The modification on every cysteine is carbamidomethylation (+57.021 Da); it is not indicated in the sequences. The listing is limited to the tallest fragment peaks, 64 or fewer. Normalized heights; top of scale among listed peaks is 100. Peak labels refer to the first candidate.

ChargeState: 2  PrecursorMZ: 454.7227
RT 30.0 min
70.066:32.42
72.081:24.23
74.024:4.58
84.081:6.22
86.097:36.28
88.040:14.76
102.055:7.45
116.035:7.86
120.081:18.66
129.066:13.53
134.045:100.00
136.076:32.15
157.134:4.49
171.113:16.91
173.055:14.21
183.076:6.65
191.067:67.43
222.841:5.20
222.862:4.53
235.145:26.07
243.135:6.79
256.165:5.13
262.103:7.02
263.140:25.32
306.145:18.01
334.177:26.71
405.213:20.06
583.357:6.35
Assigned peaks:
134.045 y1 +D
191.067 y2 +G
262.103 y3 +A
263.140 b2 +VY
334.177 b3 +A
405.213 b4 +A
116.035 y1-H2O
173.055 y2-H2O
235.145 a2
129.066 int AG
243.135 int IE
256.165 int AAI
306.145 int YAA
72.081 immonium V
86.097 immonium L/I
88.040 immonium D
102.055 immonium E
136.076 immonium Y
Call: VYAAIEAGD
Reliability: confident
Modifications: none
Calculated mass: 907.4287 Da
Mass error: +2.3 ppm
Share of listed intensity explained: 81%
Backbone bonds with an ion: 6 of 8
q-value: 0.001
Specificity: one end was not made by the enzyme

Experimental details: Digested with trypsin. Dissociation method: HCD.